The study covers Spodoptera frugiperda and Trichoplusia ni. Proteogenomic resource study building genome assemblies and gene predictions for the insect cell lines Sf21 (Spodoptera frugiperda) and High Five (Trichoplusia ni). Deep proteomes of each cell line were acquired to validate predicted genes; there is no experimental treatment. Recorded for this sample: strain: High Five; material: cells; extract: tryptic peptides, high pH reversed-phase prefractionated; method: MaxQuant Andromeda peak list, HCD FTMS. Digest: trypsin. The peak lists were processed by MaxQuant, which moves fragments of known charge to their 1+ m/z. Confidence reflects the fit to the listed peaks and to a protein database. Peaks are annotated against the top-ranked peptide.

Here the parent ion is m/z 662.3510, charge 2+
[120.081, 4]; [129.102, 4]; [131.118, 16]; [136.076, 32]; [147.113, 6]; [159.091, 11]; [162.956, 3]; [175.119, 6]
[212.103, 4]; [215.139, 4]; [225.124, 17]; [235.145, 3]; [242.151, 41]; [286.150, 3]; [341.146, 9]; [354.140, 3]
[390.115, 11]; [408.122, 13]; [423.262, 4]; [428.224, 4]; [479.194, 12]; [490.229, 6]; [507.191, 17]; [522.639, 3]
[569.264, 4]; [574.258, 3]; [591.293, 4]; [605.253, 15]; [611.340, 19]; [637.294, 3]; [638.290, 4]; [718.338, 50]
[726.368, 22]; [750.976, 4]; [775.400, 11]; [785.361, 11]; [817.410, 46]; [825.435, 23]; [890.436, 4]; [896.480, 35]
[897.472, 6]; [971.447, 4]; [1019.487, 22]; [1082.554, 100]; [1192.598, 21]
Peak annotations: 147.11: y1, 423.26: y3, 611.34: y5, 726.37: y6, 825.44: y7, 896.48: y8, 1082.55: y9, 242.15: b2, 428.22: b3, 129.10: y1-18, 1192.60: y10-18, 225.12: b2-17, 136.08: Imm-Y, 159.09: Imm-W
Possible peptides:
- IQWAVDTSYIK | firm, 99%
Matched intensity: 52% | Species: Trichoplusia ni | Measured neutral mass: 1322.687 Da | Stretches of unproven order: I1-Q2, T7-S8, Y9-I10